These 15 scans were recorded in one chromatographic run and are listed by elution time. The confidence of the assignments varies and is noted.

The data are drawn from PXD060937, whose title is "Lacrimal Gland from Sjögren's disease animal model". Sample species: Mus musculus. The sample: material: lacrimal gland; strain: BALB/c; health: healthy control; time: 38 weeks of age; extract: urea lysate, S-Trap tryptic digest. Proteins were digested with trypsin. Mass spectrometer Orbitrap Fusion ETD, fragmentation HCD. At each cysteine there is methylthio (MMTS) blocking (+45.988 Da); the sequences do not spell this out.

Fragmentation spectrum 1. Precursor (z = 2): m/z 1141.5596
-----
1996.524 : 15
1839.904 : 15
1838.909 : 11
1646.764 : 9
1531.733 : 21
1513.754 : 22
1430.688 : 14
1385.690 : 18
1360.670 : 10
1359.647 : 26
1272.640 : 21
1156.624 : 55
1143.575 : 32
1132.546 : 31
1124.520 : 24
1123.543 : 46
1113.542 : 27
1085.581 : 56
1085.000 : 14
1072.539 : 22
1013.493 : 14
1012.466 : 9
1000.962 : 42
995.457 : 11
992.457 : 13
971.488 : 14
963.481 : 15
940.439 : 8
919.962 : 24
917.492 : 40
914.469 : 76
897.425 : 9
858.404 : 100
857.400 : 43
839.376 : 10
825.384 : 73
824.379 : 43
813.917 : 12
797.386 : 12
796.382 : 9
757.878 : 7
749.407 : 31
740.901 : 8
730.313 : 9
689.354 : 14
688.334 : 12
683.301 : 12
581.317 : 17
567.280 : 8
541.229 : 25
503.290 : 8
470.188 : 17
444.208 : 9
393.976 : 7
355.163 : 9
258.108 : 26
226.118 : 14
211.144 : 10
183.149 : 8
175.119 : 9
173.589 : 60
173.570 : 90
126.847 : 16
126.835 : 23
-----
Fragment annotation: y(1) 175.119; y(5) 581.317; y(7) 749.407; y(9) 917.492; y(11) 1085.581; y(12) 1156.624; y(15) 1385.690; y(17) 1513.754; y(18)++ 813.917; y(20) 1838.909; y(20)++ 919.962; y(21)++ 963.481; b(3) 258.108; b(5) 444.208; b(10) 897.425; precursor-H2O++ 1132.546; int DAPA 355.163; y(20) 13C 1839.904
Putative IDs:
1. DAAVSPDLGAGGDAPAPAPAPAHTR - confident, 99%
Calculated mass: 2281.1087 Da | Mass error: -1.8 ppm

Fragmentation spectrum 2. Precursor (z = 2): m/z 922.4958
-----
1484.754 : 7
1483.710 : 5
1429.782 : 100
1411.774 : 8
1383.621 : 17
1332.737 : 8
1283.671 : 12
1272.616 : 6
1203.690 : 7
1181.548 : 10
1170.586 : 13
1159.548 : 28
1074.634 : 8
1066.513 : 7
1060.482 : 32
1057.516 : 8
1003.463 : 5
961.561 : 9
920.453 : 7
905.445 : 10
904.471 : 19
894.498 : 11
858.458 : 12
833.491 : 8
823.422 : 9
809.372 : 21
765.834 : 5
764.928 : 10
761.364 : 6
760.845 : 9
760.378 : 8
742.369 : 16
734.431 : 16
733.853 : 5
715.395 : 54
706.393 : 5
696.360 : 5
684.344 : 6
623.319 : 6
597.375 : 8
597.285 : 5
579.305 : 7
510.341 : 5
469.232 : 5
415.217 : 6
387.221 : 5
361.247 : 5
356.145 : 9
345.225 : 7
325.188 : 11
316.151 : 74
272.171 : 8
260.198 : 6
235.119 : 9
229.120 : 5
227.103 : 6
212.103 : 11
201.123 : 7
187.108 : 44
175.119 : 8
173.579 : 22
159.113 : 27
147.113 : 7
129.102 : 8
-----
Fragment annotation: y(1) 147.113; y(2) 260.198; y(4) 510.341; y(5) 597.375; y(6) 734.431; y(7) 833.491; y(8) 961.561; y(9) 1074.634; y(10) 1203.690; y(11) 1332.737; y(12) 1429.782; y(12)++ 715.395; y(13)++ 764.928; b(2) 187.108; b(3) 316.151; b(4) 415.217; y(1)-H2O 129.102; y(12)-H2O 1411.774; y(12)-H2O++ 706.393; a(2) 159.113; int VE-CO 201.123; int PE 227.103; int VE 229.120; int PEE 356.145; int PEEL 469.232; int PEELQ 597.285; int PEELQV 696.360
Putative IDs:
1. SVEVPEELQVHSHLLK - confident, 99%
Calculated mass: 1842.9840 Da | Mass error: -3.7 ppm
Probably co-isolated: IMDPNIVGNEHYDVAR (2+), giving y(1) 175.119; y(3) 345.225; y(5) 623.319; b(6) 684.344; y(6) 760.378; y(8) 1003.463; y(9) 1060.482; y(10) 1159.548

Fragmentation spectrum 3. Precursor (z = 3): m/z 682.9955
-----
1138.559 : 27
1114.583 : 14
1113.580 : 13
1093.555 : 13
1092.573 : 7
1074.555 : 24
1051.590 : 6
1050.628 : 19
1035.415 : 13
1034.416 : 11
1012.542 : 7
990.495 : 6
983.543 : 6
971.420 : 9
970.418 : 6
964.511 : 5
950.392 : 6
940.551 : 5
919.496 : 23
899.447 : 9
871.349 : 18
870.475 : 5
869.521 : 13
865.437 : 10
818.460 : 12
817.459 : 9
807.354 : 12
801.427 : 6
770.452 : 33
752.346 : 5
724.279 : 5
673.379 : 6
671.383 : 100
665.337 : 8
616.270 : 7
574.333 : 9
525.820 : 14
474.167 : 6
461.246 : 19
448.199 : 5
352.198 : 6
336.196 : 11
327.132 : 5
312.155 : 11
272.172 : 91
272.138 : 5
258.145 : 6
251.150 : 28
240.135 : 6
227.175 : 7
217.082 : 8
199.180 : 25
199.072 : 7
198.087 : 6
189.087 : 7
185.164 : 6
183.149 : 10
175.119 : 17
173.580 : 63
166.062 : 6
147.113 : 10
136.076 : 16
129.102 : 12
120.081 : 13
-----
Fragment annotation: y(1) 175.119; y(4) 461.246; y(5) 574.333; y(6) 671.383; y(6)++ 336.196; y(7) 770.452; y(8) 869.521; y(9) 940.551; b(2) 258.145; y(2)-NH3 272.138; b(2)-H2O 240.135; int PND 327.132; int PNDM(ox) 474.167
Putative IDs:
1. EKNICPNDM(ox)AVVPITANR - fairly confident, 90%
Calculated mass: 2045.9697 Da | Mass error: -2.4 ppm

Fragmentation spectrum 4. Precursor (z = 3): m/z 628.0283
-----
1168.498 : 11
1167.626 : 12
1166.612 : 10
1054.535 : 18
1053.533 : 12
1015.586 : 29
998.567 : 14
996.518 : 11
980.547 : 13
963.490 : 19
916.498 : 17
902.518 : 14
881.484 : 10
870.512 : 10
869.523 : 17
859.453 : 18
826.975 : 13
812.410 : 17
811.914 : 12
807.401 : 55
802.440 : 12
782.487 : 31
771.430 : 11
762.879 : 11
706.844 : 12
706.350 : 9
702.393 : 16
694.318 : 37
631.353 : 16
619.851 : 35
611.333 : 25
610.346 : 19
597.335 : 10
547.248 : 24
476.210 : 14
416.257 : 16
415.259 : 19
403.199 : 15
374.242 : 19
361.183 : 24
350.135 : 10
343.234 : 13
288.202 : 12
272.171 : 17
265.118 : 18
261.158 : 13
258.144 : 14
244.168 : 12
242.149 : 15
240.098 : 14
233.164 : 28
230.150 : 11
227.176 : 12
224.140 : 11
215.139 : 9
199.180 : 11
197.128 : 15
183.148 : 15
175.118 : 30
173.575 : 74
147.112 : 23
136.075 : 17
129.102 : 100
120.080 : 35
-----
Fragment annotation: y(1) 147.112; y(7) 802.440; y(8) 859.453; y(9) 996.518; y(10) 1053.533; y(11) 1166.612; y(15)++ 826.975; b(2) 230.150; b(3) 343.234; y(1)-H2O 129.102; y(2)-NH3 258.144; y(12)-H2O++ 631.353; immonium F 120.080
Putative IDs:
1. TKLLFILGHGPLTSEQK - confident, 99%
Calculated mass: 1881.0724 Da | Mass error: -4.9 ppm

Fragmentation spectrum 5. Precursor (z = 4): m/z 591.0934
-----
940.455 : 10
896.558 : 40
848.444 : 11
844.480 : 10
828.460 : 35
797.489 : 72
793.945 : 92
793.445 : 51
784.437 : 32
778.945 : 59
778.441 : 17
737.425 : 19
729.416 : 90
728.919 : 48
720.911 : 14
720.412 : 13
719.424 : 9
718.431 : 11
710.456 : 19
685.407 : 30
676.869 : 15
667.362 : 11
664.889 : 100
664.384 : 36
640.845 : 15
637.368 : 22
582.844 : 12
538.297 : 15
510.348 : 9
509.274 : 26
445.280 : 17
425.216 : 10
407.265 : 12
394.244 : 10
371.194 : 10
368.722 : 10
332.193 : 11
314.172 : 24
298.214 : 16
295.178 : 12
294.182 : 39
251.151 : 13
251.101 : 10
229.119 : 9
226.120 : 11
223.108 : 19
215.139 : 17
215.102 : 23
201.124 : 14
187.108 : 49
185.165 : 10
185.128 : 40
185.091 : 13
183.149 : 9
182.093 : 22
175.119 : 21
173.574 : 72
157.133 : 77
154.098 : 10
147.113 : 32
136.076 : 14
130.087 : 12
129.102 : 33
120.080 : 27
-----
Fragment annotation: y(1) 147.113; y(4) 510.348; y(6) 710.456; y(7) 797.489; y(8) 896.558; y(14)++ 720.911; b(7) 737.425; b(14)++ 676.869; y(1)-H2O 129.102; y(1)-NH3 130.087
Putative IDs:
1. (pyro)-QAIVDKVPSVSSSALVSSLHLLK - fairly confident, 90%
Calculated mass: 2360.3315 Da | Mass error: +5.5 ppm

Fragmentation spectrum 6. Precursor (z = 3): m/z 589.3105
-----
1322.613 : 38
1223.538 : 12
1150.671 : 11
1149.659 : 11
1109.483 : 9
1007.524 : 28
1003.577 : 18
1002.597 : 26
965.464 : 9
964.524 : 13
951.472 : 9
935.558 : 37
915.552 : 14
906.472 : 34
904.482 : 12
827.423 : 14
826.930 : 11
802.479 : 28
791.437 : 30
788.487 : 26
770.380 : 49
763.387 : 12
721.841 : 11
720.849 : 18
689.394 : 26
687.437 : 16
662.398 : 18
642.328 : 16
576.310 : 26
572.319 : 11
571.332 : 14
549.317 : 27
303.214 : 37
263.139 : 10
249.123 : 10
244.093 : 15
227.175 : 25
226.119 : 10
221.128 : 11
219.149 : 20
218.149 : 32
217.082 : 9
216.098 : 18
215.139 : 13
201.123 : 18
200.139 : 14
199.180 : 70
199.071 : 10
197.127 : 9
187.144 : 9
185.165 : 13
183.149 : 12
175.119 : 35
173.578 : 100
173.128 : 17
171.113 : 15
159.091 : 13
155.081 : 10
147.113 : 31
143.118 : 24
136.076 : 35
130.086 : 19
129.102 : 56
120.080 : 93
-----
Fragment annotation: y(1) 147.113; y(2) 218.149; y(12)++ 720.849; y(13)++ 770.380; y(14)++ 826.930; b(2) 227.175; y(1)-H2O 129.102; y(1)-NH3 130.086; y(2)-H2O 200.139; y(2)-NH3 201.123; a(2) 199.180; immonium Y 136.076
Putative IDs:
1. LIVNLMRPLAYCDAK - fairly confident, 90%
Calculated mass: 1764.9089 Da | Mass error: +0.4 ppm

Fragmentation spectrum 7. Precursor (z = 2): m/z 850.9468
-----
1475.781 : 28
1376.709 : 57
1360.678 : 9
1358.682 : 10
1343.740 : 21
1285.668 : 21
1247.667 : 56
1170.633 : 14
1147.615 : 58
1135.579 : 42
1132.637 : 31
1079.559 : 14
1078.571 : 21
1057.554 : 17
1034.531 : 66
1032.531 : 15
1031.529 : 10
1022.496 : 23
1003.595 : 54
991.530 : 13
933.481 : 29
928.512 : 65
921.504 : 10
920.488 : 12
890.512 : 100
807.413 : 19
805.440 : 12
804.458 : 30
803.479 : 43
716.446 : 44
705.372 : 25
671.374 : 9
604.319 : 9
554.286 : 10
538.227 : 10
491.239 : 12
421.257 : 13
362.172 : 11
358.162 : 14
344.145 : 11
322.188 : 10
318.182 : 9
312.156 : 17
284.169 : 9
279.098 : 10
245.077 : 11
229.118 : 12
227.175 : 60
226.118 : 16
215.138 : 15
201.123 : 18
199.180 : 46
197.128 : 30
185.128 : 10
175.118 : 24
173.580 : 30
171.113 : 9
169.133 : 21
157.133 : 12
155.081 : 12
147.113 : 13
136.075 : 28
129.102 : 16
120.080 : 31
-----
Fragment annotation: y(1) 175.118; y(4) 491.239; y(5) 604.319; y(6) 705.372; y(8) 933.481; y(9) 1034.531; y(10) 1147.615; y(12) 1343.740; b(3) 358.162; b(5) 554.286; b(10)-H2O 1079.559; a(2) 215.138
Putative IDs:
1. ELDPVLTEVTLMNAR - confident, 99%
Calculated mass: 1699.8815 Da | Mass error: -1.4 ppm

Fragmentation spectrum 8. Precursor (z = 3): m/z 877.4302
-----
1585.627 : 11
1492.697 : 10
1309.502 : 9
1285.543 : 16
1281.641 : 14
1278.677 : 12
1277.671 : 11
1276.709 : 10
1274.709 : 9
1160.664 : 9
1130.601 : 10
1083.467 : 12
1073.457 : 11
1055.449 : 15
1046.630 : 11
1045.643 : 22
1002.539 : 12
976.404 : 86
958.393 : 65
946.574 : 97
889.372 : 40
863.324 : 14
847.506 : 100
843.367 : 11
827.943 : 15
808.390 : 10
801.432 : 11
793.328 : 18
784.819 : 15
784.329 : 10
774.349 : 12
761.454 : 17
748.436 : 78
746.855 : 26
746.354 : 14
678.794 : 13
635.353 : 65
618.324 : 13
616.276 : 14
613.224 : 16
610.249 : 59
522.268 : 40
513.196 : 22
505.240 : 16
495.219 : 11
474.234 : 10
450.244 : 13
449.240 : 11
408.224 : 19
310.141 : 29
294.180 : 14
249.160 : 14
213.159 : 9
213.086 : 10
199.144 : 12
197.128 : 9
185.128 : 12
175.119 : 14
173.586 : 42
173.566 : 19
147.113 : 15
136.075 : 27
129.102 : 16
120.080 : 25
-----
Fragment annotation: y(1) 147.113; y(2) 294.180; y(3) 408.224; y(4) 522.268; y(5) 635.353; y(6) 748.436; y(7) 847.506; y(8) 946.574; y(9) 1045.643; y(10) 1160.664; y(11) 1274.709; y(15)++ 827.943; b(5) 616.276; b(7) 774.349; b(8) 889.372; b(9) 976.404; b(10) 1073.457; b(12) 1285.543; b(13)++ 678.794; b(15) 1585.627; b(15)++ 793.328; y(1)-H2O 129.102; y(4)-NH3 505.240; y(5)-NH3 618.324; b(9)-H2O 958.393; b(10)-H2O 1055.449; b(15)-H2O++ 784.329; b(15)-NH3++ 784.819; a(2) 249.160; a(7) 746.354; int VV 199.144; int PD 213.086; int VI 213.159; int PPD 310.141; int PPDAN 495.219; int PDAND 513.196; int PPDAND 610.249; immonium F 120.080; immonium Y 136.075
Putative IDs:
1. IYSHDGTDSPPDANDVVVILNNFK - confident, 99%
Calculated mass: 2629.2660 Da | Mass error: +1.0 ppm

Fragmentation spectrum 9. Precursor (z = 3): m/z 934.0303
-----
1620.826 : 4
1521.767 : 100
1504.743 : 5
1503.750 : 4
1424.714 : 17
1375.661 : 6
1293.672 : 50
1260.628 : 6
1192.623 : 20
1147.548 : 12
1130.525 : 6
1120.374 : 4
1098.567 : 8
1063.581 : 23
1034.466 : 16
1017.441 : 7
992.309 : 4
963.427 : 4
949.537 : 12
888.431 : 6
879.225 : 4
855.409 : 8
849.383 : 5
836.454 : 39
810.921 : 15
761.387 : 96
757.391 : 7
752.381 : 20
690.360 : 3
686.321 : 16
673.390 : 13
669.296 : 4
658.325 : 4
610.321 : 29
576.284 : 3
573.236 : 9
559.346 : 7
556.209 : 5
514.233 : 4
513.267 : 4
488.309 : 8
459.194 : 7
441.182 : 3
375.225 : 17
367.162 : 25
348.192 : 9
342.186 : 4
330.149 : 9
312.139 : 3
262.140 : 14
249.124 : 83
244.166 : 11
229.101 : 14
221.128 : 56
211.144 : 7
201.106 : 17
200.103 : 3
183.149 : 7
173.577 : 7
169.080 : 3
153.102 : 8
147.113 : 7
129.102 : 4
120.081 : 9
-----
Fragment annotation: y(1) 147.113; y(2) 244.166; y(5) 513.267; y(6) 610.321; y(7) 757.391; y(8) 888.431; y(10) 1098.567; b(2) 200.103; b(7) 879.225; b(8) 992.309; b(9) 1120.374; y(1)-H2O 129.102; immonium F 120.081
Putative IDs:
1. AQCDEHCIQGDNCFPIMFPPGDPK - fairly confident, 90%
Calculated mass: 2799.0752 Da | Mass error: -2.2 ppm
Probably co-isolated: TFVPMTENIYNAIIDK (2+), giving b(2) 249.124; y(2) 262.140; b(3) 348.192; y(3) 375.225; y(4) 488.309; y(5) 559.346; b(5) 576.284; y(6) 673.390; y(7) 836.454; y(8) 949.537; y(9) 1063.581; y(10) 1192.623; y(11) 1293.672; y(12) 1424.714; y(13) 1521.767; y(14) 1620.826

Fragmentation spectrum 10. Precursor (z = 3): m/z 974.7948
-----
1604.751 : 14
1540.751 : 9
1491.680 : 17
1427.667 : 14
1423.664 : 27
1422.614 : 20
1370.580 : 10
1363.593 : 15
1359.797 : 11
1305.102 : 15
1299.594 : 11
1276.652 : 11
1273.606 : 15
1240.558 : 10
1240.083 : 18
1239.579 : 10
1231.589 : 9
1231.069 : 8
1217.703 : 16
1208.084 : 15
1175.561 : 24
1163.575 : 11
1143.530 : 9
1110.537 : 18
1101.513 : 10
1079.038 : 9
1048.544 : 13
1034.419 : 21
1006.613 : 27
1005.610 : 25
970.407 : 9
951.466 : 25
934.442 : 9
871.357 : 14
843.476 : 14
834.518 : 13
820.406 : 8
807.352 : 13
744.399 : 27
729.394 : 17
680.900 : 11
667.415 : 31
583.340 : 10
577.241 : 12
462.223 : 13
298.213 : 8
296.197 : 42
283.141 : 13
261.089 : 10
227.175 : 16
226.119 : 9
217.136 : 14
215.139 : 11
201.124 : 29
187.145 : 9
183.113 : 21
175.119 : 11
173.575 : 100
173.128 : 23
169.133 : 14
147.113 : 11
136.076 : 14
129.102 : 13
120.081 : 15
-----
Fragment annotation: y(1) 147.113; y(4) 462.223; y(5) 577.241; y(7) 871.357; y(8) 1034.419; y(11) 1363.593; y(12) 1491.680; y(13) 1604.751; y(16)++ 951.466; y(19)++ 1110.537; y(21)++ 1239.579; y(22)++ 1305.102; b(2) 201.124; b(21)++ 1231.069; y(1)-H2O 129.102; y(7)-CH4SO 807.352; y(12)-CH4SO 1427.667; y(13)-CH4SO 1540.751; b(2)-H2O 183.113; b(3)-H2O 296.197; b(10)-NH3 1101.513; a(2) 173.128; immonium F 120.081; immonium Y 136.076; y(21)++ 13C 1240.083
Putative IDs:
1. VTLMEEGFNPTVIKDTLYFM(ox)DDAEK - confident, 99%
Calculated mass: 2921.3715 Da | Mass error: -3.0 ppm
Probably co-isolated: EGINIFLDGYVPTENLR (2+), giving y(1) 175.119; y(6) 729.394; y(9) 1048.544; y(10) 1163.575; y(11) 1276.652

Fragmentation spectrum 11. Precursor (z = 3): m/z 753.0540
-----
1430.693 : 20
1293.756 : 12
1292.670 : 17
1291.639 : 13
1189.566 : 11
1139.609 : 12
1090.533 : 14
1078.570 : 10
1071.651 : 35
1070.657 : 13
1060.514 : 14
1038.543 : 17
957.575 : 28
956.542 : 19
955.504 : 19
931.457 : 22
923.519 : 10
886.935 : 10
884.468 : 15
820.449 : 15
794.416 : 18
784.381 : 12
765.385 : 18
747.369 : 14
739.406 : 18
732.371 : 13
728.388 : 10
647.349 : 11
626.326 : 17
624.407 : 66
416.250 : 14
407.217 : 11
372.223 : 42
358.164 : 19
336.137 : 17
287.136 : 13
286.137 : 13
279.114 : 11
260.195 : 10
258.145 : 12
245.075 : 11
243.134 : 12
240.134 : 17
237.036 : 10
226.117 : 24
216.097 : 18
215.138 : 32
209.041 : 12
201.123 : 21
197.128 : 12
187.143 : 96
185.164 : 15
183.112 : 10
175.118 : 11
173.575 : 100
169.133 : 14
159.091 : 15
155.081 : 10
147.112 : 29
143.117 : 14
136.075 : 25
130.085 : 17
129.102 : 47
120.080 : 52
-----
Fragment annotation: y(1) 147.112; y(3) 372.223; y(5) 647.349; y(6) 794.416; y(8) 1060.514; y(9) 1189.566; y(12) 1430.693; y(13)++ 765.385; b(2) 258.145; b(6) 728.388; b(8) 884.468; b(9) 955.504; b(13)++ 732.371; y(1)-H2O 129.102; y(1)-NH3 130.085; b(2)-H2O 240.134; precursor-NH3+++ 747.369; immonium F 120.080
Putative IDs:
1. KELDELVGAIEEHFFQPQK - confident, 99%
Calculated mass: 2256.1426 Da | Mass error: -1.1 ppm

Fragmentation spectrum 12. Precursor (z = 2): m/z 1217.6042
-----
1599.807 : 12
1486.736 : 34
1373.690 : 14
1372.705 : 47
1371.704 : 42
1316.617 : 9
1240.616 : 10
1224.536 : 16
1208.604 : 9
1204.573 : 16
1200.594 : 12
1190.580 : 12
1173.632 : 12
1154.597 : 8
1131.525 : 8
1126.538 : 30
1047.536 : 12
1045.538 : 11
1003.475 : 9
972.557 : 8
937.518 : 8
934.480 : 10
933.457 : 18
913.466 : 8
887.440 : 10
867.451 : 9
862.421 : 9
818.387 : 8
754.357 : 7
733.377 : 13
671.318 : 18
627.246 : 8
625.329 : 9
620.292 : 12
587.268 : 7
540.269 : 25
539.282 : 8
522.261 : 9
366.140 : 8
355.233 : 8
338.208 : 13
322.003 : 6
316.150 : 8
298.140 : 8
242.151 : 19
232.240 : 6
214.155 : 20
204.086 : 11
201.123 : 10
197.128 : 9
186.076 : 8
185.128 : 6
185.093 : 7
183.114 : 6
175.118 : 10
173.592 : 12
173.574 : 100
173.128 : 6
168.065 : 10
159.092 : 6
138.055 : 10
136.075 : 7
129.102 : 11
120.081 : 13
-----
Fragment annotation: y(5) 620.292; y(6) 733.377; y(7) 862.421; y(8) 933.457; y(12) 1371.704; y(13) 1486.736; y(14) 1599.807; b(2) 242.151; b(3) 355.233; y(1)-H2O 129.102; b(3)-NH3 338.208; b(5)-H2O 539.282; b(5)-NH3 540.269; b(7)-NH3 818.387; a(2) 214.155; precursor-H2O++ 1208.604; int LSD-H2O 298.140; int LSD 316.150; immonium F 120.081; y(12) 13C 1372.705
Putative IDs:
1. QILSDMFIDPDLLAELSEEQK - fairly confident, 90%
Calculated mass: 2433.1985 Da | Mass error: -1.9 ppm

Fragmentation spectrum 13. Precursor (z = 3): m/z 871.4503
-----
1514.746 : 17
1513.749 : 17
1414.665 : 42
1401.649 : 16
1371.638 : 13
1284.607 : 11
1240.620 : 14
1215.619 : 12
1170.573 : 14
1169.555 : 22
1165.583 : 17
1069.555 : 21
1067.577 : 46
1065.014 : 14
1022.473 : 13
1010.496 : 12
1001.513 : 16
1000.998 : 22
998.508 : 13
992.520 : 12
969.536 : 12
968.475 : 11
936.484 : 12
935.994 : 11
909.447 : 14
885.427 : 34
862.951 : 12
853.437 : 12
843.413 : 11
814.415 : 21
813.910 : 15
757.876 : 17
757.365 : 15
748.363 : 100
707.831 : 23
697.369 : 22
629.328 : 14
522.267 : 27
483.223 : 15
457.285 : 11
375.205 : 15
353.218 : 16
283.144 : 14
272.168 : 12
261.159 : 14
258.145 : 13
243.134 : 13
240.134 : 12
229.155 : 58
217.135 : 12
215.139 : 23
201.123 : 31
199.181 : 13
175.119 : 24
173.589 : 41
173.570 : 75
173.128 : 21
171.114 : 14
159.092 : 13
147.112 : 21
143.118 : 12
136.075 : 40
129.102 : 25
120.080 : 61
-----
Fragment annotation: y(1) 175.119; y(4) 522.267; y(6) 748.363; y(7) 885.427; y(8) 998.508; y(9) 1069.555; y(12) 1414.665; y(12)++ 707.831; y(13) 1513.749; y(13)++ 757.365; y(14)++ 813.910; y(18)++ 1065.014; b(2) 171.114; b(4)-H2O 353.218; a(2) 143.118; int GIS-H2O 240.134; int GIS 258.145; int MLLV 457.285; immonium Y 136.075; y(14)++ 13C 814.415; y(13) 13C 1514.746
Putative IDs:
1. LGISLEEMLLVTEDALHPEPYSR - fairly confident, 85%
2. another sequence or form - doubtful, 15%
Calculated mass: 2611.3204 Da | Mass error: +3.3 ppm

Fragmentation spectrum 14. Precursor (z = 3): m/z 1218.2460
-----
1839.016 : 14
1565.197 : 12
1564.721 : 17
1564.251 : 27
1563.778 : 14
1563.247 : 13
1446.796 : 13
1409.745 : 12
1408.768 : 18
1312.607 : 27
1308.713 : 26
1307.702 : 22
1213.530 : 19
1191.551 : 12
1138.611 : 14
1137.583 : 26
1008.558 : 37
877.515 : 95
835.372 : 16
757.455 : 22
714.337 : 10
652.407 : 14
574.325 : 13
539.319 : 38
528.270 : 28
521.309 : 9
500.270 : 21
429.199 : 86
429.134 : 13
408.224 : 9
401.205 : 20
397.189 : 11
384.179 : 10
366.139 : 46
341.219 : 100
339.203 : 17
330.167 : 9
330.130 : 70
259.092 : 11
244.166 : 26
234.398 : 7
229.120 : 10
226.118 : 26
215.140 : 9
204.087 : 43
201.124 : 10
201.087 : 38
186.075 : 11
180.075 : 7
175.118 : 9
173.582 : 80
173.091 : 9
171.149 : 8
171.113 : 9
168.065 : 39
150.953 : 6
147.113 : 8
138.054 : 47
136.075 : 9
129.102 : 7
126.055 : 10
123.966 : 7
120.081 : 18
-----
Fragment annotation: y(1) 147.113; y(2) 244.166; y(3) 341.219; y(3)++ 171.113; y(5) 539.319; y(6) 652.407; y(8) 877.515; y(9) 1008.558; y(12) 1307.702; y(27)++ 1563.247; b(2) 201.087; b(3) 330.130; b(4) 429.199; b(5) 528.270; y(1)-H2O 129.102; y(5)-H2O 521.309; a(2) 173.091; a(4) 401.205; a(5) 500.270; int EV-CO 201.124; int PQ 226.118; int EV 229.120; int EE 259.092; int PQL 339.203; int PPAM 397.189; immonium F 120.081; immonium Y 136.075; y(12) 13C 1308.713
Putative IDs:
1. AEEVVPPAMYQFSQYVCQQTGLEMPQLPTPPK - fairly confident, 90%
Calculated mass: 3651.7122 Da | Mass error: +1.1 ppm

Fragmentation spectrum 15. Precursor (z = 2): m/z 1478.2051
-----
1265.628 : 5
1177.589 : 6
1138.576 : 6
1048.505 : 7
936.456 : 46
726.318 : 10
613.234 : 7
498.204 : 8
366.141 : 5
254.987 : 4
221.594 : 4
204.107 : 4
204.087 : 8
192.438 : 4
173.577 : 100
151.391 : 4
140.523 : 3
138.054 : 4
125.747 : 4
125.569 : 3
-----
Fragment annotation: y(4) 498.204; y(5) 613.234; y(6) 726.318; y(8) 936.456; y(10) 1177.589
Putative IDs:
1. LLEETQLDMSEFDNLLQPIIDTCTK - tentative, 60%
2. another sequence or form - tentative, 40%